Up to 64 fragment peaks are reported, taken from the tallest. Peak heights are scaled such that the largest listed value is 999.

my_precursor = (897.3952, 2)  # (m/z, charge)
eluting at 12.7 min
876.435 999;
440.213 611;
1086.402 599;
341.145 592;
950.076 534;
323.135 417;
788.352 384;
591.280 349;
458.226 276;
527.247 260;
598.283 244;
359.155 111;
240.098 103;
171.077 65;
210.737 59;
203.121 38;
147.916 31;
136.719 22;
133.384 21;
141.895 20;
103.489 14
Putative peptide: [Formyl]-AASTVSAGAGGSEEGKDNSA
P(correct): 0.40
Could also be: something unlisted (0.60)
Peak labels: 591.280 is y6, 171.077 is b2, 359.155 is b4, 458.226 is b5, 240.098 is b3-H2O, 341.145 is b4-H2O, 440.213 is b5-H2O, 527.247 is b6-H2O, 598.283 is b7-H2O

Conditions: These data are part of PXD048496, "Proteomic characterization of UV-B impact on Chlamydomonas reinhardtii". This one is from Chlamydomonas reinhardtii. Proteins were subjected to digestion with trypsin. Acquired on Q Exactive HF.